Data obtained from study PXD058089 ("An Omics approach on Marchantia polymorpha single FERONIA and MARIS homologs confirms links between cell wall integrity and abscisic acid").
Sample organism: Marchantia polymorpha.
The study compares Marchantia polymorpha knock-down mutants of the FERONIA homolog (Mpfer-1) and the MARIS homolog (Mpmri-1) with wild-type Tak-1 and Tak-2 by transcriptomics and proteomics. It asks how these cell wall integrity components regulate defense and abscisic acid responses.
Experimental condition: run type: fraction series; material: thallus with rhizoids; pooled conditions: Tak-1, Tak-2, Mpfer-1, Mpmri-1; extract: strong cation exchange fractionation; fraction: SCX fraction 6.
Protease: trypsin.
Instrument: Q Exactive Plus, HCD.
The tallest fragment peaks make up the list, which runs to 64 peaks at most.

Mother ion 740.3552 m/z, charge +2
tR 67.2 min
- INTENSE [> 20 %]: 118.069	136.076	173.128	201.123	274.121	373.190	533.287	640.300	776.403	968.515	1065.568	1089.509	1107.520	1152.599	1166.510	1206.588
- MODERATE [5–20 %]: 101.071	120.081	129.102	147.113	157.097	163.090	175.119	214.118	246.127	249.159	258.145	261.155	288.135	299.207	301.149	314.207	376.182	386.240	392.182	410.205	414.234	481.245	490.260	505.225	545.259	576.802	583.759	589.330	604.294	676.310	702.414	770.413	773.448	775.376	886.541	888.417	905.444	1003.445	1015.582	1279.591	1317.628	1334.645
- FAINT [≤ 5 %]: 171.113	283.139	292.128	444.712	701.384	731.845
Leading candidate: TVLYDFHVEN(+0.98)GGK [90%]
Formula: C67H98N16O22; Precursor error: -5.6 ppm; Backbone bonds with an ion: 9 of 12; Protein: Aminomethyltransferase, mitochondrial (AXG93_1474s1190, A0A176WBQ4); Measured neutral mass: 1478.696 Da; Residues the ladder does not order: T1-V2, F6-H7
Peaks accounted for: y1 = 147.113, y3 = 261.155, y4 = 376.182, y5 = 505.225, y6 = 604.294, y8 = 888.417, y8^2 = 444.712, y9 = 1003.445, y10 = 1166.510, y10^2 = 583.759, y11 = 1279.591, y11^2 = 640.300, b2 = 201.123, b3 = 314.207, y1-H2O = 129.102, a2 = 173.128, precursor-NH3^2 = 731.845, int(LYD) = 392.182, imm(F) = 120.081, imm(Y) = 136.076